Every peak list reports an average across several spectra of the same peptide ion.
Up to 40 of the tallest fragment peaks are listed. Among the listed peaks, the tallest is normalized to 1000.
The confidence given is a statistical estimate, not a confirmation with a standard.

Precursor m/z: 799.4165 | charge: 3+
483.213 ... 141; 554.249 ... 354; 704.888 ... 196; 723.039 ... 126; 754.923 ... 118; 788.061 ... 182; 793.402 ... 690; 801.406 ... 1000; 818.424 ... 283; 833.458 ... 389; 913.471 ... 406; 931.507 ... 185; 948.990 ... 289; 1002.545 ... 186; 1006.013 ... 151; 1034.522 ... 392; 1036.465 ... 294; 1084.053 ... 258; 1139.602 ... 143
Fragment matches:
- y8-NH3, 801.406
- precursor-H2O+++, 793.402
- y18++, 913.471
- y21++, 1034.522
- y17++, 833.458
- b6-NH3, 554.249
- y19++, 948.990
- y8, 818.424
- y22++, 1084.053
- y14++, 704.888
- y10, 1002.545
- y9, 931.507
- y20++, 1006.013
- y11, 1139.602
- b5-NH3, 483.213
- y22+++, 723.039
What it could be:
- QTVGNAC[Carbamidomethyl]GTVGVIHAIGNATSQIK	fairly high, 90%
Modifications: carbamidomethylation on C7
Molecular formula: C100H170N32O34S
Explained intensity: 90%
Bonds covered: 11 of 23
Order not fixed by the main ion series: Q1-T2, G8-V10, G11-I13, G17-K24

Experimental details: Organism: Zea mays. The experiment used CID for fragmentation.